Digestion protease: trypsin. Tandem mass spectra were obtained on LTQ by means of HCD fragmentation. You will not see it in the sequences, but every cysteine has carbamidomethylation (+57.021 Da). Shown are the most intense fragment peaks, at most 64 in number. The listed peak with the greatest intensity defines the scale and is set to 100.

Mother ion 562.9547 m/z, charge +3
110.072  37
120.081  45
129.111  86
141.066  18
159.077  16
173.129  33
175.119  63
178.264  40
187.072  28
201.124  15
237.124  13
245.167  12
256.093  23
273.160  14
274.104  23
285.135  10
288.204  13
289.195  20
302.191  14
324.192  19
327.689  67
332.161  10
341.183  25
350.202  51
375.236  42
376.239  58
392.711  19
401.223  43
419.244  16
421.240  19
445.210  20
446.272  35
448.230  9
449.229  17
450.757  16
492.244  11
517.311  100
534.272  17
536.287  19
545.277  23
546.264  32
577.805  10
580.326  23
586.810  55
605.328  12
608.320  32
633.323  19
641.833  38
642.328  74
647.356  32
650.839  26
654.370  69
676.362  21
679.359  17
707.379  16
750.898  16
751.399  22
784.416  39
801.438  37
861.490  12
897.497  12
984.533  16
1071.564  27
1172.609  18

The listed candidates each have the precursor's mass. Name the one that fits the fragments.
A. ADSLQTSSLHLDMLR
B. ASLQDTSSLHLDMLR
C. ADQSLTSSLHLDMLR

Select A (ADSLQTSSLHLDMLR).

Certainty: 99%
Labelled peaks: 110.072 immonium H | 159.077 a2 | 175.119 y1 | 187.072 b2 | 256.093 b3-H2O | 274.104 b3 | 288.204 y2 | 392.711 y6^2+ | 419.244 y3 | 534.272 y4 | 536.287 y9^2+ | 577.805 y10-H2O^2+ | 586.810 y10^2+ | 641.833 y11-H2O^2+ | 642.328 y11-NH3^2+ | 647.356 y5 | 650.839 y11^2+ | 707.379 y12^2+ | 750.898 y13^2+ | 751.399 y13^2+ iso1 | 784.416 y6 | 897.497 y7 | 984.533 y8 | 1071.564 y9 | 1172.609 y10